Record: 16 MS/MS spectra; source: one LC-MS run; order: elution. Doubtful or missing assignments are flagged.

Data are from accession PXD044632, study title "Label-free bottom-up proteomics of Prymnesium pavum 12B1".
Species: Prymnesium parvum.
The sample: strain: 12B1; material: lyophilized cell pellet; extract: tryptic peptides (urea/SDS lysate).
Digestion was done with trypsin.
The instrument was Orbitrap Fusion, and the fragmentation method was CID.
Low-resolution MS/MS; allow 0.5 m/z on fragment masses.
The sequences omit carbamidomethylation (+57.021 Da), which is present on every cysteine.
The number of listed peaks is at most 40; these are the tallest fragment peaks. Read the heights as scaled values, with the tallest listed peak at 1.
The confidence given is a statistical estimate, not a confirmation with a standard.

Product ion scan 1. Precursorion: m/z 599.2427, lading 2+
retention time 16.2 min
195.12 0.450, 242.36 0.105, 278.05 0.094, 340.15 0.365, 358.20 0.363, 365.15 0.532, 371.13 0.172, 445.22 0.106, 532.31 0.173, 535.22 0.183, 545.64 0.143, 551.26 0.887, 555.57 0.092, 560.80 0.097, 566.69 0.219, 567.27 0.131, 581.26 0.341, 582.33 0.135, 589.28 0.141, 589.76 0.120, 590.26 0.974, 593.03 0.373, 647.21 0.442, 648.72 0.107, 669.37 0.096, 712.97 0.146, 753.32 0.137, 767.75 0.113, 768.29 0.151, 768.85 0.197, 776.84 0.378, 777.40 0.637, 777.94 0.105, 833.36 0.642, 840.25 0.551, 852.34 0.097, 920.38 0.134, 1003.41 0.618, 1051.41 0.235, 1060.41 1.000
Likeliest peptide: HGYSSDADSMK (0.99)
Modified residues: none; Chemical formula: C48H72N14O20S; Calculated mass: 1196.4768 Da; Protein: Peptidase C14 caspase domain-containing protein (AB1Y20_017127, A0AB34IBU0)
Interpreted peaks:
mz,ion
1060.41,y10
590.26,prec-H2O²⁺
551.26,y5
833.36,b8
1003.41,y9
840.25,y8
365.15,y3
195.12,b2
647.21,b6
340.15,b3-H2O
358.20,b3
1051.41,b10
532.31,b5
753.32,y7
920.38,b9
445.22,b4
278.05,y2

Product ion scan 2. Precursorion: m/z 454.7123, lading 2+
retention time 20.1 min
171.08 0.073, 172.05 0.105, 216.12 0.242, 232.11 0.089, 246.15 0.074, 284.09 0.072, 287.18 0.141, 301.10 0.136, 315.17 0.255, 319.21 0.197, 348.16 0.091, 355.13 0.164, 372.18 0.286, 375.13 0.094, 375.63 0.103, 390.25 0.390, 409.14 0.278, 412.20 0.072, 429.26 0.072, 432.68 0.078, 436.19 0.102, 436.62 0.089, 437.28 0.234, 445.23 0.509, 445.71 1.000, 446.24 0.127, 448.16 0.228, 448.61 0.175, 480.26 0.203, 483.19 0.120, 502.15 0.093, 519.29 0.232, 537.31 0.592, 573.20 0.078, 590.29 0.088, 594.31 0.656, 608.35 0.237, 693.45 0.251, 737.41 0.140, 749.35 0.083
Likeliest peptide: GNEAFASGR (0.99)
Modified residues: none; Chemical formula: C37H57N13O14; Calculated mass: 907.4148 Da; Protein: J domain-containing protein (AB1Y20_014146, A0AB34ICV9)
Interpreted peaks:
mz,ion
445.71,prec-H2O²⁺
537.31,y5
390.25,y4
372.18,b4
608.35,y6
519.29,b5
319.21,y3
355.13,b4-NH3
737.41,y7
301.10,b3
172.05,b2
502.15,b5-NH3
232.11,y2
590.29,b6
573.20,b6-NH3
284.09,b3-NH3

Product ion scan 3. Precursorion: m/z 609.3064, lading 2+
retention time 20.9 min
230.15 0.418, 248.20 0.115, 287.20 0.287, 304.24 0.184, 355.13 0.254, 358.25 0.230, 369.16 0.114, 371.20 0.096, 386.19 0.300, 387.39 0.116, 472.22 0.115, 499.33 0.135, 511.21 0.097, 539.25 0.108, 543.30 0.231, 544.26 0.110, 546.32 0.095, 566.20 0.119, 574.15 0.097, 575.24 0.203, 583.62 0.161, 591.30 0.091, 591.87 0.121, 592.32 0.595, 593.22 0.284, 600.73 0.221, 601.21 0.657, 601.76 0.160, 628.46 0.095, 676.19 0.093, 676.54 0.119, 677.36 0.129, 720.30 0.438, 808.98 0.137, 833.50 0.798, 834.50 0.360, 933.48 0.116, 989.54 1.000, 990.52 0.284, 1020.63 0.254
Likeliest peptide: VVSQQTEDGVR (0.60) or something unlisted (0.40)
Interpreted peaks:
mz,ion
601.21,prec-NH3²⁺
386.19,a4
575.24,y5
676.54,y6

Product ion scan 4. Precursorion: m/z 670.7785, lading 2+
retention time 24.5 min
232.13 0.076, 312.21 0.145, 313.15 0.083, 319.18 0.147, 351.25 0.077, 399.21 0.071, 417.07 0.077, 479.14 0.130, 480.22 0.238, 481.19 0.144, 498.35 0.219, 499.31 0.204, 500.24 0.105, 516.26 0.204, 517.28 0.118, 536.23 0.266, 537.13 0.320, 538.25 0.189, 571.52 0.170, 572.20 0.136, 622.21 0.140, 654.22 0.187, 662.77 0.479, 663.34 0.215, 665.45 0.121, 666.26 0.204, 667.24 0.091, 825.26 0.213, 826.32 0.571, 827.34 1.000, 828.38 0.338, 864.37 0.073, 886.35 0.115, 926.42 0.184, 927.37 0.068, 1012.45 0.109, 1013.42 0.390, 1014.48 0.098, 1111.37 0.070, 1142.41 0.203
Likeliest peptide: VTESVCEGCSGR (0.99)
Modified residues: only the fixed ones; Chemical formula: C50H85N17O22S2; Calculated mass: 1339.5497 Da; Protein: AtTam37 zinc finger domain-containing protein (AB1Y20_019816, A0AB34JSX2)
Interpreted peaks:
mz,ion
536.23,y5
498.35,b5-H2O
825.26,y7
516.26,b5
319.18,y3
312.21,b3-H2O
479.14,y4
417.07,b4
232.13,y2
399.21,b4-H2O

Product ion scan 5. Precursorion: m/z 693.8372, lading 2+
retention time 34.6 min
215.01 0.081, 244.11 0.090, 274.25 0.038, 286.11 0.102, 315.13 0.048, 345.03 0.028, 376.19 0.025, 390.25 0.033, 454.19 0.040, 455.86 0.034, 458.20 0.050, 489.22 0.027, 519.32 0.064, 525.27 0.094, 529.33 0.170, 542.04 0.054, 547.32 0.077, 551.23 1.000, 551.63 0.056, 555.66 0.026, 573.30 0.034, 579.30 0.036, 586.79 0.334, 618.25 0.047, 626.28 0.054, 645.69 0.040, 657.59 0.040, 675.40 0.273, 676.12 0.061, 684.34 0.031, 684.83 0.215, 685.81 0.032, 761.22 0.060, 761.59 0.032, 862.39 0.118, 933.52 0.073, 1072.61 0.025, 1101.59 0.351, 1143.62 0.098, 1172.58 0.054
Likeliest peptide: DVAPAATSTEEAPK (0.99)
Modified residues: none; Chemical formula: C58H95N15O24; Calculated mass: 1385.6674 Da; Protein: tRNA-binding domain-containing protein (AB1Y20_002728, A0AB34J9X1)
Interpreted peaks:
mz,ion
551.23,y11²⁺
1101.59,y11
586.79,y12²⁺
684.83,prec-H2O²⁺
862.39,y8
286.11,b3
1143.62,b12
525.27,b6
244.11,y2
215.01,b2
933.52,y9
761.22,y7
626.28,b7
1172.58,y12
458.20,y9-H2O²⁺
315.13,y3
454.19,b5
573.30,y5

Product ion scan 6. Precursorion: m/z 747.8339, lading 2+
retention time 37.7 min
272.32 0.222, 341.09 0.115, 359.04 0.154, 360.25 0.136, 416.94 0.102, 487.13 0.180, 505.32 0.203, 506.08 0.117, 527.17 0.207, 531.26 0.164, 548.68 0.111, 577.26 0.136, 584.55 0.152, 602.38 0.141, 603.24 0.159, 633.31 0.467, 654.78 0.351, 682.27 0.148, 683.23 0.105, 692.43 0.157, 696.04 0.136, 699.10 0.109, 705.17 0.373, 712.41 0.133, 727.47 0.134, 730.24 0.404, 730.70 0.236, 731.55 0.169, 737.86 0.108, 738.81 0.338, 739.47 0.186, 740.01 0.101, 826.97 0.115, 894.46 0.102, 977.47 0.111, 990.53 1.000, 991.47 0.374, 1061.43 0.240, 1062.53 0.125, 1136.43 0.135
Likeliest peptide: SVSCAPSTQSMSPR (0.99)
Modified residues: only the fixed ones; Chemical formula: C58H99N19O23S2; Calculated mass: 1493.6603 Da; Protein: Procollagen-proline 4-dioxygenase (AB1Y20_015952, A0AB34K1Z9)
Interpreted peaks:
mz,ion
990.53,y9
991.47,y9 13C
705.17,y6
654.78,y12²⁺
738.81,prec-H2O²⁺
1061.43,y10
272.32,y2
505.32,b5
487.13,b5-H2O
531.26,y10²⁺
359.04,y3
602.38,b6
577.26,y5
1136.43,b11
1062.53,y10 13C
977.47,a10

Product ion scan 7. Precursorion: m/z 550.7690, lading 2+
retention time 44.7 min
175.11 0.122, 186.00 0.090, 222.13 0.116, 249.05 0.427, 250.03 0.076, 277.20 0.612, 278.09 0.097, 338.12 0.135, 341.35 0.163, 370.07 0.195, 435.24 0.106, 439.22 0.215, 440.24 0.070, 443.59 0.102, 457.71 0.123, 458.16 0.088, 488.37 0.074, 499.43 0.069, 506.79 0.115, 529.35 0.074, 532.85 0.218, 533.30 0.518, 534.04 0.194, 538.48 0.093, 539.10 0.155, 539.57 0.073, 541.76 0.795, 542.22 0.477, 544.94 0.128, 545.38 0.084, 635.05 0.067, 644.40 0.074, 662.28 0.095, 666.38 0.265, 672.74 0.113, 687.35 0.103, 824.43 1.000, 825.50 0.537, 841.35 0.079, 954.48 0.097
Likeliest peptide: FEGTQVTYR (0.99)
Modified residues: none; Chemical formula: C49H73N13O16; Calculated mass: 1099.5298 Da; Protein: Mannosyltransferase (AB1Y20_000308, A0AB34K4Z2)
Interpreted peaks:
mz,ion
824.43,y7
541.76,prec-H2O²⁺
277.20,b2
825.50,y7 13C
249.05,a2
666.38,y5
439.22,y3
338.12,y2
175.11,y1
435.24,b4
662.28,b6
644.40,b6-H2O
440.24,y3 13C

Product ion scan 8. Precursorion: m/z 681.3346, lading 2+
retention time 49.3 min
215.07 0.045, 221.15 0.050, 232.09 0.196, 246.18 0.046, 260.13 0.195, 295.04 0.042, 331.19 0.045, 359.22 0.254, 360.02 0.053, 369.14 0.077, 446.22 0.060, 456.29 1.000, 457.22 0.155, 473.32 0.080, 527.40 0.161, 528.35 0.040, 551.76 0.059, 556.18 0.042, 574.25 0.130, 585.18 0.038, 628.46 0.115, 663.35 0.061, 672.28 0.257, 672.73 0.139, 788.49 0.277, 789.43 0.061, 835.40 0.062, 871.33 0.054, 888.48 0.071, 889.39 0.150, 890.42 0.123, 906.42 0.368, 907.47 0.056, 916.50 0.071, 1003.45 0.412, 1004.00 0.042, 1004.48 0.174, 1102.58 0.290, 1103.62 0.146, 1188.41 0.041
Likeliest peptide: CVVSQCTAPLAR (0.99)
Modified residues: only the fixed ones; Chemical formula: C55H96N18O18S2; Calculated mass: 1360.6591 Da; Protein: VDE lipocalin domain-containing protein (AB1Y20_002435, A0AB34J932)
Interpreted peaks:
mz,ion
456.29,y4
1003.45,y9 or b9
906.42,b8
1102.58,y10
788.49,y7
672.28,prec-H2O²⁺
359.22,b3 or y3
232.09,a2
260.13,b2
527.40,y5
457.22,y4 13C
889.39,b8-NH3
1103.62,y10 13C
574.25,b5
628.46,y6
888.48,b8-H2O
916.50,y8
835.40,b7
789.43,y7 13C
446.22,b4
551.76,y10²⁺
907.47,b8 13C
246.18,y2
331.19,a3
556.18,b5-H2O
528.35,y5 13C

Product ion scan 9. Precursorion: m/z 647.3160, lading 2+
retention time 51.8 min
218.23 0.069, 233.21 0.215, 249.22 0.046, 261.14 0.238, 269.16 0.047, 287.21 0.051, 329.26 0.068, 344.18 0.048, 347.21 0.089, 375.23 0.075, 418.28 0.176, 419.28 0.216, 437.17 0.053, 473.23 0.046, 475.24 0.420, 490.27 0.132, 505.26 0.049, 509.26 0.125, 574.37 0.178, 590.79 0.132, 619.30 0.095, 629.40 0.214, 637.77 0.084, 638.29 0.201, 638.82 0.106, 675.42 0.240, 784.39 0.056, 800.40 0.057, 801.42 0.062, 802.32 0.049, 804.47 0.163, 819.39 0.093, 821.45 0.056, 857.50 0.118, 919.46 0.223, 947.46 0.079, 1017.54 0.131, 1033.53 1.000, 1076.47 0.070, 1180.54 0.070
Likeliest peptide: IFNDETVGAEAK (0.99)
Modified residues: none; Chemical formula: C56H88N14O21; Calculated mass: 1292.6248 Da; Protein: methionine synthase (AB1Y20_000608, A0AB34K906)
Interpreted peaks:
mz,ion
1033.53,y10
475.24,y5
675.42,y7
261.14,b2
919.46,y9
233.21,a2
638.29,prec-H2O²⁺
574.37,y6
418.28,y4
804.47,y8
590.79,y11²⁺
490.27,b4
619.30,b5
819.39,b7
347.21,y3 or a3
947.46,b9
375.23,b3
1180.54,y11
1076.47,b10
218.23,y2
801.42,b7-H2O
473.23,b4-NH3

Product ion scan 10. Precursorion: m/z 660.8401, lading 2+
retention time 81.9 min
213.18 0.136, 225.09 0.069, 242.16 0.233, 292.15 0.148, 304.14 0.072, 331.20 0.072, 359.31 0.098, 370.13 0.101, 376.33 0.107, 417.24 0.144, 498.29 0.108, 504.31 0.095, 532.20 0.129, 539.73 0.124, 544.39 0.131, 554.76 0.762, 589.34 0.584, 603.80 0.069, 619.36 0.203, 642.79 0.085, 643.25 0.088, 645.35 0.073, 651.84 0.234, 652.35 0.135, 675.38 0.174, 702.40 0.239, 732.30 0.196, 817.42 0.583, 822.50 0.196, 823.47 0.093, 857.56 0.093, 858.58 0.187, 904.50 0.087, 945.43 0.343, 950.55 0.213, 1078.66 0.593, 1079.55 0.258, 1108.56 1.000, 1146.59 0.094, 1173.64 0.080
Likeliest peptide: VIYQDLGDLER (0.99)
Modified residues: none; Chemical formula: C58H93N15O20; Calculated mass: 1319.6721 Da; Protein: Amidophosphoribosyltransferase (AB1Y20_022375, A0AB34JIM6)
Interpreted peaks:
mz,ion
1108.56,y9
554.76,y9²⁺
589.34,y5
817.42,y7
945.43,y8
702.40,y6
651.84,prec-H2O²⁺
619.36,b5
732.30,b6
417.24,y3
213.18,b2
532.20,y4
376.33,b3
504.31,b4
1146.59,b10
904.50,b8
304.14,y2

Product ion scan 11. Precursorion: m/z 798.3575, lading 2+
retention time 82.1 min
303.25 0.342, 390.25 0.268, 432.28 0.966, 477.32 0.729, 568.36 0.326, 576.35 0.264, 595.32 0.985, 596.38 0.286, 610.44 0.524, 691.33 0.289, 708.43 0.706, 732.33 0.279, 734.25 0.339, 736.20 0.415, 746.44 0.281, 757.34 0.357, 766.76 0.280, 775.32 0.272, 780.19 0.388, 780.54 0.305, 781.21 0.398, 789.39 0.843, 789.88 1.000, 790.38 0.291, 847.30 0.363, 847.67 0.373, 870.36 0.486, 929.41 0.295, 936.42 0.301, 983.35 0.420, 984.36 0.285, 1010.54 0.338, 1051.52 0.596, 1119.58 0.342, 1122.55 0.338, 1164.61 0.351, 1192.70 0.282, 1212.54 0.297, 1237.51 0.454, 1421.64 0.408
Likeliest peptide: ESAADADDLLYEAGR (0.99)
Modified residues: none; Chemical formula: C66H102N18O28; Calculated mass: 1594.7111 Da; Protein: Uncharacterized protein (AB1Y20_016058, A0AB34K098)
Interpreted peaks:
mz,ion
595.32,y5
432.28,y4
789.39,prec-H2O²⁺
708.43,y6
1051.52,y9
870.36,b9-H2O
1237.51,y11
1421.64,b14
757.34,b8-H2O
1164.61,b11
303.25,y3
1122.55,y10
936.42,y8
691.33,y6-NH3
596.38,y5 13C
775.32,b8

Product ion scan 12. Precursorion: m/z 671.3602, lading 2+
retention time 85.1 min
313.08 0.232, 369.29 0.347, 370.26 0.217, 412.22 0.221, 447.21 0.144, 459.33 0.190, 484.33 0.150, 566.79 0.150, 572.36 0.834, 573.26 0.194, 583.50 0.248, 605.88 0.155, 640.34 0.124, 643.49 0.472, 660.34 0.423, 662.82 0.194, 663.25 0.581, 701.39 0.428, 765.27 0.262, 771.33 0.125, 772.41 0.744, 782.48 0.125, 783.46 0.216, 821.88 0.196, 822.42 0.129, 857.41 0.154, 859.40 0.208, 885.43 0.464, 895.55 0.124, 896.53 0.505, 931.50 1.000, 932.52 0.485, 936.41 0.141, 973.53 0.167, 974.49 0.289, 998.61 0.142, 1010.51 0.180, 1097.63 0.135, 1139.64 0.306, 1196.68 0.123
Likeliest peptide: [Acetyl]-MLREPLLNEGK (0.90)
Modified residues: acetylation on the N-terminus; Chemical formula: C58H100N16O18S; Calculated mass: 1340.7122 Da; Protein: Major facilitator superfamily (MFS) profile domain-containing protein (AB1Y20_015882, A0AB34K1R0)
Interpreted peaks:
mz,ion
572.36,b4
663.25,prec-NH3²⁺
765.27,b6-NH3
573.26,b4 13C
447.21,y4
782.48,b6
895.55,b7

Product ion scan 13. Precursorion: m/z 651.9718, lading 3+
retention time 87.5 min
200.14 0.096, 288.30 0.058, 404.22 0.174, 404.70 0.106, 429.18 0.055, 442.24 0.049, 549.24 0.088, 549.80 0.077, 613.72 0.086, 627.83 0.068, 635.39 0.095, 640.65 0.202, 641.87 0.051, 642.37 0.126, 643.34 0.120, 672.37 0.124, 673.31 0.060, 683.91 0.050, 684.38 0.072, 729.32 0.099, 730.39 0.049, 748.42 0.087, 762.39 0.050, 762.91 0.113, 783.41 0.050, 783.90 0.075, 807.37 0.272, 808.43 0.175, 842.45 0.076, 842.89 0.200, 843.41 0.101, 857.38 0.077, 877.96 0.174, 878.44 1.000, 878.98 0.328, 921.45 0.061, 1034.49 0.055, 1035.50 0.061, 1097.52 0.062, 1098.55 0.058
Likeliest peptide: AQACFDDLLIPEDHPGR (0.90)
Modified residues: only the fixed ones; Chemical formula: C84H128N24O28S; Calculated mass: 1952.9051 Da; Protein: phenylalanine--tRNA ligase (AB1Y20_018735, A0AB34JSA5)
Interpreted peaks:
mz,ion
807.37,y7
842.89,y14²⁺
877.96,y15²⁺
404.22,y7²⁺
200.14,b2
613.72,b11-H2O²⁺
921.45,b8
1034.49,b9
762.39,y13²⁺

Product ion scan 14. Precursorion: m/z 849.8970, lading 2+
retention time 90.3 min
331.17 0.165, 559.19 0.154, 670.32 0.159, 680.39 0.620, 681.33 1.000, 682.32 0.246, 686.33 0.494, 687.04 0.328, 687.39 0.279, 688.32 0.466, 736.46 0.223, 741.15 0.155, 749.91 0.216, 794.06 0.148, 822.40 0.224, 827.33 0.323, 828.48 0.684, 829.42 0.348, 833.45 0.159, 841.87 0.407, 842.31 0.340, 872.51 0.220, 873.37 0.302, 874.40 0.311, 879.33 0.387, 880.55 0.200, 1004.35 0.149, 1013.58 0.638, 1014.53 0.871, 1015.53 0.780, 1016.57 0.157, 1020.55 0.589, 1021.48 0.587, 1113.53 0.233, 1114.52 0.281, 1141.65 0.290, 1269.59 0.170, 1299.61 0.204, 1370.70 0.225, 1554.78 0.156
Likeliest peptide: AMQAGQVWFPDSAYK (0.90)
Modified residues: none; Chemical formula: C78H111N19O22S; Calculated mass: 1697.7872 Da; Protein: Acetyl-CoA carboxylase (AB1Y20_000719, A0AB34K683)
Interpreted peaks:
mz,ion
1013.58,y8
680.39,y6
686.33,b7
841.87,prec-NH3²⁺
827.33,y7
872.51,b8
331.17,b3
559.19,a6

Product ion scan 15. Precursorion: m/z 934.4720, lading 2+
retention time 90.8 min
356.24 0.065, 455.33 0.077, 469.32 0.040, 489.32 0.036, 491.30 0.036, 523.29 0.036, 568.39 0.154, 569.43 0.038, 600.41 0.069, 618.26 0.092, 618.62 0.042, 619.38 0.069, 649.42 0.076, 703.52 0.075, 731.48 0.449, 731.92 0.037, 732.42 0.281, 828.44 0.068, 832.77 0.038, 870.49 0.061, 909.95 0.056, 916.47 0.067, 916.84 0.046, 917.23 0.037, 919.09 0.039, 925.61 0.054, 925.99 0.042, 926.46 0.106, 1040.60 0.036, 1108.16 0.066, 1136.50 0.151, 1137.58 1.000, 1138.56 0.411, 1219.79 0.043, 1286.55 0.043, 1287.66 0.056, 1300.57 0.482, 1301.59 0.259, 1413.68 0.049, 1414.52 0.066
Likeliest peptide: VLELLYPNGGYSAETGGK (0.90)
Modified residues: none; Chemical formula: C84H130N20O28; Calculated mass: 1866.9363 Da; Protein: Presequence protease, mitochondrial (AB1Y20_003221, A0AB34JBL3)
Interpreted peaks:
mz,ion
1137.58,y12
1300.57,y13
731.48,b6
1138.56,y12 13C
1301.59,y13 13C
568.39,b5
926.46,y10
455.33,b4
649.42,y7
703.52,a6
1413.68,y14
1219.79,b11
491.30,y5
1040.60,y11

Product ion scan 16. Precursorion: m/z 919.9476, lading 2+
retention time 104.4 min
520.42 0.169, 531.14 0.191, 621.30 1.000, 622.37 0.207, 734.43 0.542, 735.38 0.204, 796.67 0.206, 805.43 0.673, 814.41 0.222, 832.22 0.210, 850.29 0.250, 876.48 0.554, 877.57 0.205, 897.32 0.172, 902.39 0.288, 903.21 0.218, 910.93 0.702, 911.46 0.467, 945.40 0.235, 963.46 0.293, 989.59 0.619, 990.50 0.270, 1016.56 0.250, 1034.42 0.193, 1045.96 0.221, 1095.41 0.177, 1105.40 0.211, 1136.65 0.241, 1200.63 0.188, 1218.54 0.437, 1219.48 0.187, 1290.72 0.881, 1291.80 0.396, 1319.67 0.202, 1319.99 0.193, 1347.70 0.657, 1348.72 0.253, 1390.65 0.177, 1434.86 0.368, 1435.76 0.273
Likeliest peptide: GDTMSGPGFLAAITATNSK (0.99)
Modified residues: none; Chemical formula: C78H127N21O28S; Calculated mass: 1837.8880 Da; Protein: Uncharacterized protein (AB1Y20_001363, A0AB34KCC6)
Interpreted peaks:
mz,ion
621.30,y6
1290.72,y13
910.93,prec-H2O²⁺
805.43,y8
1347.70,y14
989.59,y10
876.48,y9
734.43,y7
1218.54,b13
1291.80,y13 13C
1434.86,y15
963.46,b10
1435.76,y15 13C
990.50,y10 13C
1348.72,y14 13C
850.29,b9
1136.65,y11
945.40,b10-H2O
1105.40,b12
622.37,y6 13C
877.57,y9 13C
735.38,y7 13C
1319.67,b14
1034.42,b11
531.14,b6-H2O
1200.63,b13-H2O
1219.48,b13 13C
1390.65,b15
520.42,y5